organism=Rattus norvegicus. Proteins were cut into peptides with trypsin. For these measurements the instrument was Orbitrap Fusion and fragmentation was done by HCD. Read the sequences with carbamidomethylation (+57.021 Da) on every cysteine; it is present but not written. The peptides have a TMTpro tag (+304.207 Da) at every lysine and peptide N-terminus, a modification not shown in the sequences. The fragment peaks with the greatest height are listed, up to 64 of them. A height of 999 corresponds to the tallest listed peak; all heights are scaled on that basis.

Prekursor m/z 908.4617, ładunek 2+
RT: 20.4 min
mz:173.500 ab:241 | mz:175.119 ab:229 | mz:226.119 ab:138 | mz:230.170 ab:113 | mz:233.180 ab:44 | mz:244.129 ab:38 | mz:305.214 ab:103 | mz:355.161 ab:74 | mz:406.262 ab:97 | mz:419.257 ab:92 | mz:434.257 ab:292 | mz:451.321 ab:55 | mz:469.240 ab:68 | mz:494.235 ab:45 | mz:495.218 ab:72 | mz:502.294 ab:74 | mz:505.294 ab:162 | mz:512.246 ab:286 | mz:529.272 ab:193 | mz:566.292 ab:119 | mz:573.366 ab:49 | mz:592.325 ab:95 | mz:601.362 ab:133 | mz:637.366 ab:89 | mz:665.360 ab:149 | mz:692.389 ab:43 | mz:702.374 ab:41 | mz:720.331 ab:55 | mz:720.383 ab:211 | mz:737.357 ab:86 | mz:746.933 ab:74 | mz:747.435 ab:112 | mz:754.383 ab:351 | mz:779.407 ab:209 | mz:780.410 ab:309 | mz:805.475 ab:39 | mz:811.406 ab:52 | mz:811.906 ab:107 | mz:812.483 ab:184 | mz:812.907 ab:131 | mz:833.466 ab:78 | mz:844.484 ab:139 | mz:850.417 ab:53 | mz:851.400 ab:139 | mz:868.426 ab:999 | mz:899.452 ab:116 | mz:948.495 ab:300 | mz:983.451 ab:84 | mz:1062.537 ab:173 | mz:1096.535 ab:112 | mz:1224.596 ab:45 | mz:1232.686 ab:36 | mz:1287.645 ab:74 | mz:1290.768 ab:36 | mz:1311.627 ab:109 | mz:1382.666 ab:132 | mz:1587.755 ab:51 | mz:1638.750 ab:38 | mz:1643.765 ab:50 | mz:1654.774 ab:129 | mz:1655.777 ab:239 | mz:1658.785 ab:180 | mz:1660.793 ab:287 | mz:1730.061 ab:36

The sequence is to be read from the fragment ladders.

Precursor m/z 908.4617 at 2+ works out to 1814.909 Da neutral mass.

y series, C-terminal residue first, counted from water plus a proton (19.018):
y1 175.119: +156.101 = R
y? 529.272: +354.153 = a gap, left open
y? 754.383: +225.111 = a mass that would fit P + Q
y? 868.426: +114.043 = N
y? 983.451: +115.025 = D
y? 1096.535: +113.084 = L/I
y? 1224.596: +128.061 = Q
y? 1311.627: +87.031 = S
y? 1382.666: +71.039 = A
From the final y ion to the full peptide (MH+): 433.25 = E with the terminal +304.21

b series from the N-terminal end, starting value H+ (1.007):
b1 434.257: +433.250 = E with the terminal +304.21
b2 505.294: +71.037 = A
b3 592.325: +87.031 = S
b4 720.383: +128.058 = Q
b5 833.466: +113.083 = L/I
b6 948.495: +115.029 = D
b7 1062.537: +114.042 = N
b9 1287.645: +225.108 = a mass that would fit P + Q

So far the sequence reads EASQLDN[gap 225.108][gap 354.153]R, with masses in place of the unread parts. Mass does not tell L from I, so L stands for either.

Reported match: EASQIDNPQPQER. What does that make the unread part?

The gap of 225.108 is PQ, calculated 225.111.
The gap of 354.153 is PQE, calculated 354.154.
Total: 1814.908 Da calculated, 1814.909 Da from the precursor.

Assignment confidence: high, 99%
Assignments:
| m/z | ion |
|---|---|
| 175.119 | y1 |
| 226.119 | int PQ |
| 305.214 | cleaved tag |
| 355.161 | int PQE |
| 406.262 | a1 |
| 434.257 | b1 |
| 505.294 | b2 |
| 512.246 | y4-NH3 |
| 529.272 | y4 |
| 592.325 | b3 |
| 692.389 | a4 |
| 702.374 | b4-H2O |
| 720.383 | b4 |
| 737.357 | y6-NH3 |
| 754.383 | y6 |
| 805.475 | a5 |
| 833.466 | b5 |
| 850.417 | y7-H2O |
| 851.400 | y7-NH3 |
| 868.426 | y7 |
| 899.452 | prec-H2O^2 |
| 948.495 | b6 |
| 983.451 | y8 |
| 1062.537 | b7 |
| 1096.535 | y9 |
| 1224.596 | y10 |
| 1287.645 | b9 |
| 1311.627 | y11 |
| 1382.666 | y12 |